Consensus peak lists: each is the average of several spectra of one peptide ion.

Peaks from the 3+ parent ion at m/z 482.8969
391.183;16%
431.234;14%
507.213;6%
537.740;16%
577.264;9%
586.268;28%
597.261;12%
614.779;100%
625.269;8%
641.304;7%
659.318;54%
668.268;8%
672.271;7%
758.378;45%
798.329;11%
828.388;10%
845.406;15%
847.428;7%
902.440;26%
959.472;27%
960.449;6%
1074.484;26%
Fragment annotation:
391.183 → y11+++
431.234 → y3
537.740 → y10++
577.264 → y11-H2O++
586.268 → y11++
614.779 → y12++
659.318 → y5
758.378 → y6
828.388 → y7-NH3
845.406 → y7
902.440 → y8
959.472 → y9
1074.484 → y10
First choice: AFGPDGGSVNNFHK
Match confidence: 0.99
Backbone bonds with an ion: 9 of 13 | Order taken from the database: A1-F2, F12-K14

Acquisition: Source organism: Zea mays. The fragments were produced by CID.